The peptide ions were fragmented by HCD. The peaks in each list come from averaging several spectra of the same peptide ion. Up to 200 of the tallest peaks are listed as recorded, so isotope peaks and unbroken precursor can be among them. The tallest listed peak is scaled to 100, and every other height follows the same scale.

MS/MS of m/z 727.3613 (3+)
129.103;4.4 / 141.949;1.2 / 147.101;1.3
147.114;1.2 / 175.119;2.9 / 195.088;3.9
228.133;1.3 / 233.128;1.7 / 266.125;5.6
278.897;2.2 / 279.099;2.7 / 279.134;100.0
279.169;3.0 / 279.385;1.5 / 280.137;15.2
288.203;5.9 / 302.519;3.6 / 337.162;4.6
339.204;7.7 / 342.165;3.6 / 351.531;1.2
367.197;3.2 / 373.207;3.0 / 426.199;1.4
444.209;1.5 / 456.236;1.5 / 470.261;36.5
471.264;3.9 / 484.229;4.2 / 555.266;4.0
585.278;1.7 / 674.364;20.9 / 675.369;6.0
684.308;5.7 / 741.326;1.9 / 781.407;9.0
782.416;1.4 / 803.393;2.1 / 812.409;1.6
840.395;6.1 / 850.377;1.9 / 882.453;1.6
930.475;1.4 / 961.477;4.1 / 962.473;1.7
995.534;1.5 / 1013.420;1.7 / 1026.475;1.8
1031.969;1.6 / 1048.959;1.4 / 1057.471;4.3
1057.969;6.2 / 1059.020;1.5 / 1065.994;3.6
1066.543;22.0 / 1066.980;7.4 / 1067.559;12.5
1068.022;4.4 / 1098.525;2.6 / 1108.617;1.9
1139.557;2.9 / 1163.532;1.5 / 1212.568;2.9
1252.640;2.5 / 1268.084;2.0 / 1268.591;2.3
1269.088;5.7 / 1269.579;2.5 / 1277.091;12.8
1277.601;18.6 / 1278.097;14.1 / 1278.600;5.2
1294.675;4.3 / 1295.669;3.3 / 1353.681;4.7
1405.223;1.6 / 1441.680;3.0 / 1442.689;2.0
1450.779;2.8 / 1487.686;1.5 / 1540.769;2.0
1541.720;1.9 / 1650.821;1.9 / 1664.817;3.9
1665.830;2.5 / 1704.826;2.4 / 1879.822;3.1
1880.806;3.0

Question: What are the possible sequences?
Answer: GHAAFAEGVGEILM(+15.99)PVDPPEK
Est. probability: 0.99

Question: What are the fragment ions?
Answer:
m/z 147.114: y1
m/z 373.207: y3
m/z 470.261: y4
m/z 585.278: y5
m/z 781.407: y7
m/z 195.088: b2
m/z 266.125: b3
m/z 337.162: b4
m/z 484.229: b5
m/z 555.266: b6
m/z 684.308: b7
m/z 741.326: b8
m/z 840.395: b9
m/z 1026.475: b11
m/z 1139.557: b12
m/z 1252.640: b13
m/z 129.103: y1-H2O
m/z 456.236: a5
m/z 812.409: a9
m/z 280.137: int. HAA
m/z 471.264: int. ILM(+15.99)P
m/z 782.416: y7 isotope

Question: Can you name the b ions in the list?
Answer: b2, b3, b4, b5, b6, b7, b8, b9, b11, b12 and b13.

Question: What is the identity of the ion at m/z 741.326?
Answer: Ion: b8. m/z: 741.326. Corresponds to the first 8 residues (GHAAFAEG), charge 1+.

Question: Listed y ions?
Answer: y1, y3, y4, y5 and y7.